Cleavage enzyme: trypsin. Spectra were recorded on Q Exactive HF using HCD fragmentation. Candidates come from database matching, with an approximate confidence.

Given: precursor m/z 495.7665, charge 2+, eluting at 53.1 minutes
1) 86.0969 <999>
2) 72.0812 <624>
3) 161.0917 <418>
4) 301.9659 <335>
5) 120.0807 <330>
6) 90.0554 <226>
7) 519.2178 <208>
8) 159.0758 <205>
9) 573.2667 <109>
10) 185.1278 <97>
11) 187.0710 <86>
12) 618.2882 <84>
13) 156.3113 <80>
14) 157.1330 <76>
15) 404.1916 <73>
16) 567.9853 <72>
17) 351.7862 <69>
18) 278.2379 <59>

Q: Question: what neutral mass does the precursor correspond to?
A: Using (m/z − 1.00728) × 2, the mass is 989.518 Da.

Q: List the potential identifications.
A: DAFNAVVLAA
Posterior probability: 0.99

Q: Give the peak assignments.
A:
  86.0969 immonium L/I
  72.0812 immonium V
  161.0917 y2
  120.0807 immonium F
  90.0554 y1
  519.2178 b5
  159.0758 a2
  185.1278 int LA
  187.0710 b2
  618.2882 b6
  157.1330 int LA-CO
  404.1916 int AFNA

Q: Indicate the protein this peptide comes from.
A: Hydrophobic surface binding protein (G6F51_010688, A0A9P7C604, Rhizopus oryzae), residues 122 to 131; the same sequence is also encoded elsewhere (other genes: 1).